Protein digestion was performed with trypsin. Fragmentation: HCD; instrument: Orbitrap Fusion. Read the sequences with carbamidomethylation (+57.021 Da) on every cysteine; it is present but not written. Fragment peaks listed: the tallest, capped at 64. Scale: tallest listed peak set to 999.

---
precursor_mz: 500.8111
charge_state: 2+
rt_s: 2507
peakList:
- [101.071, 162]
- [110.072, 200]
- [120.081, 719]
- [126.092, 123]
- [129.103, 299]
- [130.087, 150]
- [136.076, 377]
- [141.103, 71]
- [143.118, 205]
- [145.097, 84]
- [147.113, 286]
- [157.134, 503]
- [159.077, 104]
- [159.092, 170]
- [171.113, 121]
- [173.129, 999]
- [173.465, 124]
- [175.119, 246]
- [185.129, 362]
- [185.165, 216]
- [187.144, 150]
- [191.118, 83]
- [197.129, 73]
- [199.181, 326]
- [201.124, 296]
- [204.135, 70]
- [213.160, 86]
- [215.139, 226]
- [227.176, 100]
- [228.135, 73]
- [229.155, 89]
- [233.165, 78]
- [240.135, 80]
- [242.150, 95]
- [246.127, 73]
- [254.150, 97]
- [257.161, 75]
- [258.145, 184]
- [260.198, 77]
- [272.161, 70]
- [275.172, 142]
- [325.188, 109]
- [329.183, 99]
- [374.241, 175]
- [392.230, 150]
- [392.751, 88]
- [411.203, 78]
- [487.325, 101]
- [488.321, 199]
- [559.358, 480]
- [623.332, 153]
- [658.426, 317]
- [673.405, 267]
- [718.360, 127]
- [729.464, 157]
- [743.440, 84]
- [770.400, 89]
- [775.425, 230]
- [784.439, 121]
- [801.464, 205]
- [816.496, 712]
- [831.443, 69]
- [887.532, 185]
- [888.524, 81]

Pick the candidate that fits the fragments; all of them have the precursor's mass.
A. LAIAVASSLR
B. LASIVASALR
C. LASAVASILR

Chosen: C (LASAVASILR). Compare the matched b and y ions: 4 for A, 6 for B and 9 for C.

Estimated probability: 99%
Fragment annotation: 175.119 y1 | 488.321 y4 | 559.358 y5 | 658.426 y6 | 729.464 y7 | 816.496 y8 | 887.532 y9 | 185.129 b2 | 272.161 b3 | 254.150 b3-H2O | 325.188 b4-H2O | 157.134 a2 | 240.135 int(SAV-H2O) | 242.150 int(AVA) | 258.145 int(SAV) | 329.183 int(ASAV)